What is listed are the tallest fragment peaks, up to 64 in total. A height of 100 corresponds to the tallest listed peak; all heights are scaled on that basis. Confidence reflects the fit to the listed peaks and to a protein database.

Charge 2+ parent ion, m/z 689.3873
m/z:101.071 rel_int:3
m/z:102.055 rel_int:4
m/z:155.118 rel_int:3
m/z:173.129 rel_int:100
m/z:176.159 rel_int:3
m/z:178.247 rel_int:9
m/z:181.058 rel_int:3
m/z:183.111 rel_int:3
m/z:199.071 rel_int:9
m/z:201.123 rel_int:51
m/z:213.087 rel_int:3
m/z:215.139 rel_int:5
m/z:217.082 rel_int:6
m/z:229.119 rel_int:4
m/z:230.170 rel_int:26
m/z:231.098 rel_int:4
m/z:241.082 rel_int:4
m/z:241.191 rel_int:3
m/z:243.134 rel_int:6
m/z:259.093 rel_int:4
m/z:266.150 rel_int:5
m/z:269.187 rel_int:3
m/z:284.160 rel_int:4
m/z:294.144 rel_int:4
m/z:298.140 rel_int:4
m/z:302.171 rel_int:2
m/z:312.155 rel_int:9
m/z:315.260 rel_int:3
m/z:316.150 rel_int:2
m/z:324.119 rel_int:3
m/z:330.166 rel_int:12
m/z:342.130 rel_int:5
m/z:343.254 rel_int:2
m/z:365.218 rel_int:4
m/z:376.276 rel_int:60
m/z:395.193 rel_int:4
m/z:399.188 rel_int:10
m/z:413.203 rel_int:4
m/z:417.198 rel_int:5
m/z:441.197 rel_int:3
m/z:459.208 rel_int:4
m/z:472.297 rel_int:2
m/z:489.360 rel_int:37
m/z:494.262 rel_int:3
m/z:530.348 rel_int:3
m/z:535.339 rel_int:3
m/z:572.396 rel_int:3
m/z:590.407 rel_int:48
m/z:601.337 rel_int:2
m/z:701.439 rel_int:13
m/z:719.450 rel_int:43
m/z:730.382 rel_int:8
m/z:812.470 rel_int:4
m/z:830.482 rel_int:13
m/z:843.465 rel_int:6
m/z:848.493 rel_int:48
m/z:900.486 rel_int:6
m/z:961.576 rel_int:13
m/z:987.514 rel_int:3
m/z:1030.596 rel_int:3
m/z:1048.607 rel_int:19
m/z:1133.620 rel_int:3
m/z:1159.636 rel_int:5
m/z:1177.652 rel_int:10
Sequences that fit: {"TVESLEETLK(+229.16)": "99%"}
Modifications: a TMT 6/10/11-plex tag on K10
Molecular formula: C57[13C]4H105N12[15N]O22
Matched intensity: 84%
Bond coverage: 8 of 9
Protein: Prostaglandin reductase 1 (PTGR1, Q14914)
Location: 195-204
Observed mass: 1376.760 Da
Interpreted peaks:
m/z:101.071 rel_int:3 ion:none
m/z:102.055 rel_int:4 ion:imm. E
m/z:155.118 rel_int:3 ion:none
m/z:173.129 rel_int:100 ion:a(2)
m/z:176.159 rel_int:3 ion:none
m/z:178.247 rel_int:9 ion:none
m/z:181.058 rel_int:3 ion:none
m/z:183.111 rel_int:3 ion:b(2)-18
m/z:199.071 rel_int:9 ion:int ES-18
m/z:201.123 rel_int:51 ion:b(2)
m/z:213.087 rel_int:3 ion:int ET-18
m/z:215.139 rel_int:5 ion:int TL
m/z:217.082 rel_int:6 ion:int ES
m/z:229.119 rel_int:4 ion:int VE
m/z:230.170 rel_int:26 ion:whole tag
m/z:231.098 rel_int:4 ion:int ET
m/z:241.082 rel_int:4 ion:int EE-18
m/z:241.191 rel_int:3 ion:none
m/z:243.134 rel_int:6 ion:int LE
m/z:259.093 rel_int:4 ion:int EE
m/z:266.150 rel_int:5 ion:none
m/z:269.187 rel_int:3 ion:none
m/z:284.160 rel_int:4 ion:none
m/z:294.144 rel_int:4 ion:none
m/z:298.140 rel_int:4 ion:int VES-18
m/z:302.171 rel_int:2 ion:a(3)
m/z:312.155 rel_int:9 ion:b(3)-18
m/z:315.260 rel_int:3 ion:none
m/z:316.150 rel_int:2 ion:int VES
m/z:324.119 rel_int:3 ion:none
m/z:330.166 rel_int:12 ion:b(3)
m/z:342.130 rel_int:5 ion:none
m/z:343.254 rel_int:2 ion:none
m/z:365.218 rel_int:4 ion:none
m/z:376.276 rel_int:60 ion:y(1)
m/z:395.193 rel_int:4 ion:none
m/z:399.188 rel_int:10 ion:b(4)-18
m/z:413.203 rel_int:4 ion:none
m/z:417.198 rel_int:5 ion:b(4)
m/z:441.197 rel_int:3 ion:none
m/z:459.208 rel_int:4 ion:int ESLE
m/z:472.297 rel_int:2 ion:none
m/z:489.360 rel_int:37 ion:y(2)
m/z:494.262 rel_int:3 ion:none
m/z:530.348 rel_int:3 ion:none
m/z:535.339 rel_int:3 ion:none
m/z:572.396 rel_int:3 ion:y(3)-18
m/z:590.407 rel_int:48 ion:y(3)
m/z:601.337 rel_int:2 ion:none
m/z:701.439 rel_int:13 ion:y(4)-18
m/z:719.450 rel_int:43 ion:y(4)
m/z:730.382 rel_int:8 ion:none
m/z:812.470 rel_int:4 ion:none
m/z:830.482 rel_int:13 ion:y(5)-18
m/z:843.465 rel_int:6 ion:none
m/z:848.493 rel_int:48 ion:y(5)
m/z:900.486 rel_int:6 ion:none
m/z:961.576 rel_int:13 ion:y(6)
m/z:987.514 rel_int:3 ion:none
m/z:1030.596 rel_int:3 ion:y(7)-18
m/z:1048.607 rel_int:19 ion:y(7)
m/z:1133.620 rel_int:3 ion:none
m/z:1159.636 rel_int:5 ion:y(8)-18
m/z:1177.652 rel_int:10 ion:y(8)

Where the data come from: The sample is from Homo sapiens. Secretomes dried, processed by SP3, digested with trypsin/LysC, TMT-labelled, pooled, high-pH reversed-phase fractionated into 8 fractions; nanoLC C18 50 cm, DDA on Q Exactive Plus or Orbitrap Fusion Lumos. Conditions of this sample: material: secretome (cell culture supernatant). The sample was digested using trypsin.